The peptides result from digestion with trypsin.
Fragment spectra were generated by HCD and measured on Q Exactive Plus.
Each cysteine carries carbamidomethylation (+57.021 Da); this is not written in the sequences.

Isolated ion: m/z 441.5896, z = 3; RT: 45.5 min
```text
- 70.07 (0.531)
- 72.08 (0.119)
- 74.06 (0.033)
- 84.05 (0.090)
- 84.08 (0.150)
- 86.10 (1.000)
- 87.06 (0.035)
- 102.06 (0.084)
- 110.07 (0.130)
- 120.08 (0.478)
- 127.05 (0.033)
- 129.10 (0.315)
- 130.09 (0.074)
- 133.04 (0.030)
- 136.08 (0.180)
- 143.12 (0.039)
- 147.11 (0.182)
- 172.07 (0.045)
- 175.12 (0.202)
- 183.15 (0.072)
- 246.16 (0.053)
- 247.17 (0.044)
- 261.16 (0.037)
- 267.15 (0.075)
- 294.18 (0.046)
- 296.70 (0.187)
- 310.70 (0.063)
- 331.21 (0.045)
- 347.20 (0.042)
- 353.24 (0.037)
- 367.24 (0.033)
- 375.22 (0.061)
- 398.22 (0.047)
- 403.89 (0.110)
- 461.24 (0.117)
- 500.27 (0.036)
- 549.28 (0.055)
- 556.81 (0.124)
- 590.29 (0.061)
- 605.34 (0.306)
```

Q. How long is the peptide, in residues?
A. Number of residues: 12.

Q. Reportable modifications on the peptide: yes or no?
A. No, there is none to report.

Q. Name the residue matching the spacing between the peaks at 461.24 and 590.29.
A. A difference of 129.05 is observed; it matches glutamate (E), residue mass 129.04.

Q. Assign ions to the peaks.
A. {"86.10": "L/I immonium", "70.07": "P immonium", "605.34": "y11 2+", "175.12": "y1", "556.81": "y10 2+", "72.08": "V immonium", "461.24": "y4", "403.89": "y11 3+", "84.05": "E-H2O immonium", "102.06": "E immonium", "183.15": "a2", "590.29": "y5", "246.16": "y2", "347.20": "y3", "500.27": "y9 2+", "87.06": "N immonium", "367.24": "internal PLR", "74.06": "T immonium"}

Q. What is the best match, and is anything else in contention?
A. LPLRGPVENTAR (confidence 0.99)